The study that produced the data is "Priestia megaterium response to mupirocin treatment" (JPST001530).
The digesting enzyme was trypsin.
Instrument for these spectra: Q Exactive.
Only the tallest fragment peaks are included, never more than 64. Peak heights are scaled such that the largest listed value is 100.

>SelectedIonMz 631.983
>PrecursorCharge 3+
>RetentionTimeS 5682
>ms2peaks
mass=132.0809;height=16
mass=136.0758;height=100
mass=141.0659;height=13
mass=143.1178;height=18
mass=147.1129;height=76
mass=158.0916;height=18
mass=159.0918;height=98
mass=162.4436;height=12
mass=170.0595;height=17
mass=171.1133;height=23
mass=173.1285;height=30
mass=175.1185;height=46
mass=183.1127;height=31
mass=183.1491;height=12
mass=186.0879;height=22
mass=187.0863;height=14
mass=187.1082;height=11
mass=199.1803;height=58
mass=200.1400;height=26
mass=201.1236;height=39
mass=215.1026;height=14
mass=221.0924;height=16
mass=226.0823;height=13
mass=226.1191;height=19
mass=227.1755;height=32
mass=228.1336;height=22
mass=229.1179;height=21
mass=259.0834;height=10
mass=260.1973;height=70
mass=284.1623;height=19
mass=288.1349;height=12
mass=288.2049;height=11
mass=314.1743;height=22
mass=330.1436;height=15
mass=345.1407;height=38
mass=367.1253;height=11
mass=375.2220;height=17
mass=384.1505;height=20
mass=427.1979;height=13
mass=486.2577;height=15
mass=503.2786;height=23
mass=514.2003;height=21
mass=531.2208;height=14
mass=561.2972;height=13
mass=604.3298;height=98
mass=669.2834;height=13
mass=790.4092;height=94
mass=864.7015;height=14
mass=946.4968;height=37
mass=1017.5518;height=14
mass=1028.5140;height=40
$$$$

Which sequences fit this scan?
ANDTAYGLAAGVWTQDLK
Probability correct: 99%

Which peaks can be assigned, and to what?
mz,ion
136.0758,imm(Y)
159.0918,imm(W)
604.3298,y5
790.4092,y6
147.1129,y1
260.1973,y2
201.1236,internal DL-28
345.1407,internal TQD
946.4968,y8
503.2786,y4
171.1133,internal GL
186.0879,b2
228.1336,internal AGV
229.1179,internal DL
384.1505,b4-18
143.1178,internal GL-28
158.0916,a2
375.2220,y3
221.0924,internal YG
486.2577,y4-17
1017.5518,y9
531.2208,internal WTQD
288.1349,internal WT